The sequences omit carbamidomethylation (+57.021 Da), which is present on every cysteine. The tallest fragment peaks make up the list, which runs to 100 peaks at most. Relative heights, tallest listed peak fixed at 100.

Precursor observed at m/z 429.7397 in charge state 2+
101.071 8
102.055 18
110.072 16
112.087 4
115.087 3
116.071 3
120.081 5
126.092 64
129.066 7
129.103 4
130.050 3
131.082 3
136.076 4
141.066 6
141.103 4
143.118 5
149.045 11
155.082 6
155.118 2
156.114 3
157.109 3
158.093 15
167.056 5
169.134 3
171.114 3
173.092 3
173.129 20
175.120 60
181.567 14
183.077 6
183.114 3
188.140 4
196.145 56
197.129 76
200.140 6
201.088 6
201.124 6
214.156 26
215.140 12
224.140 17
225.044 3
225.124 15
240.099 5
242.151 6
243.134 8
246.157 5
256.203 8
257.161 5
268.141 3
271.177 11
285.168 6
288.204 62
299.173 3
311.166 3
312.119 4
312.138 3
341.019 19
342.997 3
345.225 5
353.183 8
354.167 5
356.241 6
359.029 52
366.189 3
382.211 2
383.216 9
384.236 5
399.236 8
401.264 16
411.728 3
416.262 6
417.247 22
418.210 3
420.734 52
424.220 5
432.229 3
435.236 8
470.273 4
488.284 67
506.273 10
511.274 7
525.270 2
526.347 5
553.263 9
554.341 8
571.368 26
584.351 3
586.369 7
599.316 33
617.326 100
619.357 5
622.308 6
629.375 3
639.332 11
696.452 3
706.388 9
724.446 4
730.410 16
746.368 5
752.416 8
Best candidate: QLEAELR (high, 99%)
PTMs: none
Elemental formula: C36H63N11O13
Calculated monoisotopic mass: 857.4607 Da
Bonds covered: 6 of 6
Protein: Protein MON2 (MON2, P48563)
Protein positions: 14-20
Residues the ladder does not order: none
Interpreted peaks:
| m/z | ion |
|---|---|
| 617.326 | y5 |
| 488.284 | y4 |
| 288.204 | y2 |
| 175.120 | y1 |
| 420.734 | precursor-18^2 |
| 599.316 | y5-18 |
| 214.156 | a2 |
| 417.247 | y3 |
| 102.055 | imm. E |
| 224.140 | b2-18 |
| 730.410 | y6 |
| 225.124 | b2-17 |
| 158.093 | y1-17 |
| 215.140 | int(LE-28) |
| 271.177 | y2-17 |
| 553.263 | b5-18 |
| 353.183 | b3-18 |
| 399.236 | y3-18 |
| 101.071 | a1 |
| 243.134 | int(LE) |
| 201.088 | int(EA) |
| 242.151 | b2 |
| 183.077 | int(EA-18) |
| 354.167 | b3-17 |
| 424.220 | b4-18 |
| 112.087 | imm. R-17 |
| 470.273 | y4-18 |
| 157.109 | y1-18 |
| 173.092 | int(EA-28) |

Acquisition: The material is from Saccharomyces cerevisiae. Recorded for this sample: material: cells; medium: medium lacking leucine and uracil. For digestion, trypsin was used. MS instrument: Orbitrap Eclipse | fragmentation: HCD.